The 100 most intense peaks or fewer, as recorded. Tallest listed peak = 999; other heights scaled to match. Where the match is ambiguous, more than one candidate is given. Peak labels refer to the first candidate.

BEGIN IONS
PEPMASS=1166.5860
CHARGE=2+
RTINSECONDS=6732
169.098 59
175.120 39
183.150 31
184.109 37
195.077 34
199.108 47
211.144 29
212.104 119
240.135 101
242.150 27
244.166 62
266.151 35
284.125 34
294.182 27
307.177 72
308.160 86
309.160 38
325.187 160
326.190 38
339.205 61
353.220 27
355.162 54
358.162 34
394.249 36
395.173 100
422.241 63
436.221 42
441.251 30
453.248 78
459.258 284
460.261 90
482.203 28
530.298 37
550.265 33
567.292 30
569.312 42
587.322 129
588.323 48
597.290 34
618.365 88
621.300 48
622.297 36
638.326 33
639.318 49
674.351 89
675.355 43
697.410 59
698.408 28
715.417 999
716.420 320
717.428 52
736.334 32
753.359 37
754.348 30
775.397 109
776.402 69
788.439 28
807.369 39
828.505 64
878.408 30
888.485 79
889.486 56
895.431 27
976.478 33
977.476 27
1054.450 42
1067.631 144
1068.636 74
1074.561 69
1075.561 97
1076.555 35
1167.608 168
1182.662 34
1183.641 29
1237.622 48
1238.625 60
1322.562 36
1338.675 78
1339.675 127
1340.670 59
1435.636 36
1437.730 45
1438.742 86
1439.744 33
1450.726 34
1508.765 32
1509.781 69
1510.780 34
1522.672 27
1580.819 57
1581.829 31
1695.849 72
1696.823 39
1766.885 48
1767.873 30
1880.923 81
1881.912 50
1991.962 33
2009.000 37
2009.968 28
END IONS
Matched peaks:
ion	m/z
y(4)	459.258
y(5)	530.298
y(6)	587.322
y(7)	674.351
y(8)	775.397
y(9)	888.485
y(10)	1074.561
y(11)	1237.622
y(12)	1338.675
y(13)	1437.730
y(14)	1508.765
b(2)	212.104
b(3)	325.187
b(4)	453.248
b(5)	567.292
b(6)	638.326
b(7)	753.359
b(9)	895.431
y(4)-18	441.251
y(6)-18	569.312
b(2)-17	195.077
b(3)-18	307.177
b(3)-17	308.160
b(4)-17	436.221
b(5)-17	550.265
b(6)-17	621.300
b(7)-17	736.334
b(8)-17	807.369
b(9)-17	878.408
b(10)-18	976.478
a(2)	184.109
int AAV	242.150
int PLQ	339.205
b(3)-17+i	309.160
b(3)+i	326.190
y(4)+i	460.261
y(6)+i	588.323
y(7)+i	675.355
y(8)+i	776.402
y(9)+i	889.486
b(10)-18+i	977.476
y(11)+i	1238.625
y(12)+i	1339.675
y(12)+2i	1340.670
Peptide call: NPLQNADAAVTYWLTSGAPSQK (near certain)
PTMs: none; Formula: C103H158N28O34; Theoretical neutral mass: 2331.1495 Da; Precursor error: +3.4 ppm; Bond coverage: 17 of 21; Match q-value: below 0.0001; Observed mass: 2331.157 Da; Stretches of unproven order: N1-P2, P19-K22

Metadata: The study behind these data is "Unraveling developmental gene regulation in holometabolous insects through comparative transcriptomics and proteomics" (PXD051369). Sample from Bombyx mori. Conditions of this sample: material: whole animal; time: pupa, day 3 post-pupation; stage: pupa. Proteolysis was carried out with trypsin. Which instrument and fragmentation? Orbitrap Exploris 480 and HCD.